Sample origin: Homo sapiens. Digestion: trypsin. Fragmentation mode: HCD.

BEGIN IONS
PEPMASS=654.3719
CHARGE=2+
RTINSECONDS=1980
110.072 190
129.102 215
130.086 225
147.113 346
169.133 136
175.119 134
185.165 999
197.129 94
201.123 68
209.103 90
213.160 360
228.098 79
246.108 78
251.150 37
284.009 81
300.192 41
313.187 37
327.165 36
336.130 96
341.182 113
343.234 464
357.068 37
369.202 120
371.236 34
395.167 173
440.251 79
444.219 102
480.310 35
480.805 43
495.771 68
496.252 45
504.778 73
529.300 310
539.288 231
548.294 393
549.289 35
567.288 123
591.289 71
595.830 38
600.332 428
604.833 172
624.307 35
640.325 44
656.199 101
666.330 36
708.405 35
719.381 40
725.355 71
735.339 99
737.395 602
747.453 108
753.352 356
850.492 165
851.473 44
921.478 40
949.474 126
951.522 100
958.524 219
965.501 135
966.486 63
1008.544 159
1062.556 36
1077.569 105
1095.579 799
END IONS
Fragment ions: 147.113 = y1; 343.234 = y3; 529.300 = y5; 600.332 = y6; 737.395 = y7; 369.202 = y7^2+; 951.522 = y9; 1008.544 = y10; 504.778 = y10^2+; 1095.579 = y11; 548.294 = y11^2+; 604.833 = y12^2+; 213.160 = b2; 300.192 = b3; 708.405 = b7; 965.501 = b10; 1062.556 = b11; 129.102 = y1-18; 130.086 = y1-17; 495.771 = y10-18^2+; 1077.569 = y11-18; 539.288 = y11-18^2+; 595.830 = y12-18^2+; 440.251 = b5-18; 185.165 = a2; 169.133 = int. PV-28; 197.129 = int. PV; 201.123 = int. LS; 209.103 = int. HA; 228.098 = int. SGT-18; 246.108 = int. SGT; 251.150 = int. IH; 395.167 = int. HAGQ[Deamidated]; 110.072 = immonium H
Leading candidate: VLSGTIHAGQ[Deamidated]PVK, 99%
Calculated mass: 1306.7245 Da; Mass error: +3.6 ppm; Share of listed intensity explained: 74%; Protein match: 116 kDa U5 small nuclear ribonucleoprotein component (EFTUD2, Q15029); Residues: 496-508; Precursor neutral mass: 1306.729 Da; Residues the ladder does not order: T5-I6, G9-Q10